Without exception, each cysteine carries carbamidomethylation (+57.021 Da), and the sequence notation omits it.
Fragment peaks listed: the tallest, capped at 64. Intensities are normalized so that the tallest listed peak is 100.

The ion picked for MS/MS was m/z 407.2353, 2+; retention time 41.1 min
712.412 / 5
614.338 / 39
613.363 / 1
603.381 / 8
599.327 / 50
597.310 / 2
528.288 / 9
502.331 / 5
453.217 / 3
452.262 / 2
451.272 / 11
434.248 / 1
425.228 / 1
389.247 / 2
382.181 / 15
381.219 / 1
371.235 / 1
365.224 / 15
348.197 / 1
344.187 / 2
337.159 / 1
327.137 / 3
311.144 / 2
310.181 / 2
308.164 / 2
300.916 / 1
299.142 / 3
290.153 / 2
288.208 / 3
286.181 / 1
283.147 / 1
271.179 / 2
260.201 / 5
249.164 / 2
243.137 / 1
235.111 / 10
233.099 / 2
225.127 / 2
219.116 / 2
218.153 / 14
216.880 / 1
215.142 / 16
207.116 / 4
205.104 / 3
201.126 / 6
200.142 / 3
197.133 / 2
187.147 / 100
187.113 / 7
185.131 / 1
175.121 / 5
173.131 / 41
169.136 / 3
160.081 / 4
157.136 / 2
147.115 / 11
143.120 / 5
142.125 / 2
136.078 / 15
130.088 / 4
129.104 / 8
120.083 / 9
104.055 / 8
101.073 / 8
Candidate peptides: {"TLAYFAK": 0.99}
Mods: none; Elemental formula: C40H60N8O10; Precursor mass error: +15.7 ppm; Matched intensity: 61%; Cleavages seen: 6 of 6; Order not shown by the fragments: none
Annotation: 187.147 -> a2, 599.327 -> y5, 215.142 -> b2, 136.078 -> imm Y, 365.224 -> y3, 382.181 -> int. AYF, 218.153 -> y2, 147.115 -> y1, 235.111 -> int. AY, 528.288 -> y4, 120.083 -> imm F, 129.104 -> y1-H2O, 201.126 -> y2-NH3, 712.412 -> y6, 207.116 -> int. AY-CO, 130.088 -> y1-NH3, 453.217 -> int. AYFA, 200.142 -> y2-H2O, 197.133 -> b2-H2O, 219.116 -> int. FA, 157.136 -> int. LA-CO, 311.144 -> int. YF, 348.197 -> y3-NH3, 185.131 -> int. LA, 283.147 -> int. YF-CO, 286.181 -> b3

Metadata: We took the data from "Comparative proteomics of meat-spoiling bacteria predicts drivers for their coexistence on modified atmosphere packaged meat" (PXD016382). Sample details: material: bacterial cells; medium: meat simulation medium; time: exponential growth phase. The protein sample was treated with trypsin for digestion. Fragmentation was carried out by HCD, with Q Exactive HF-X as the instrument.